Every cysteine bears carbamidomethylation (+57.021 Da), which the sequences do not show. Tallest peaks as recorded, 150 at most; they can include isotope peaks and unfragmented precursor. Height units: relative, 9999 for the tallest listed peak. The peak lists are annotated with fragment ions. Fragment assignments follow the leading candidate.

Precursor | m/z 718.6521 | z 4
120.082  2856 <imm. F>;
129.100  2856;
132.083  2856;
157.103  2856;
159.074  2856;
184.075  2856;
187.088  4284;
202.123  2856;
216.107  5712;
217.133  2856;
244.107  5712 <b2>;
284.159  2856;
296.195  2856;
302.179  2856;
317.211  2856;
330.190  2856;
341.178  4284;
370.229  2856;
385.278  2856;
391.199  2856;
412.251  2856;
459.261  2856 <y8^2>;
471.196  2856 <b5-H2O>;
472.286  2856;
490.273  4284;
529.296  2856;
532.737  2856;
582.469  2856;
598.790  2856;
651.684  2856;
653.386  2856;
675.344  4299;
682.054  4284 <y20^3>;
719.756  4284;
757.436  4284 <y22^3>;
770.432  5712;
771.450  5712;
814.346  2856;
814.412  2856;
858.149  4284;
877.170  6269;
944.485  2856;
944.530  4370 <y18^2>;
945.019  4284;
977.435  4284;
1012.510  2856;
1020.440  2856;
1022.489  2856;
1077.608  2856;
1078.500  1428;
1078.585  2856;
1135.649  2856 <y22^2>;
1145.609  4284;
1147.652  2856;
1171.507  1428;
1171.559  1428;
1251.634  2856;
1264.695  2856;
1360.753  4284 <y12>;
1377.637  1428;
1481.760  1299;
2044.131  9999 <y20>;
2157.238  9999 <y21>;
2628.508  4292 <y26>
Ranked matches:
  GWGTSIIIGVAAAGKEVSTRPFQLVTGR (probable)
Modified residues: none
Elemental formula: C129H211N37O37
Mass error: +0.9 ppm
Explained intensity: 26%
Cleavages seen: 7 of 27
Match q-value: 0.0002
Order not fixed by the main ion series: G1-W2, G3-I6, G9-V10, A11-E16, V17-R20, P21-R28

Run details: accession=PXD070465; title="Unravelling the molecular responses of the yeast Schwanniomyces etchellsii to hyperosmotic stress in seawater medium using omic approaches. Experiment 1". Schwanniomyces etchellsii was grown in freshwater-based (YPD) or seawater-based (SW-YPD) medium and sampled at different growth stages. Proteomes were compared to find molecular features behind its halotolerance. The sample: organism: Schwanniomyces etchellsii; strain: CECT 11406; material: yeast cells. Protein cleavage by trypsin. Instrument used: TripleTOF 6600+.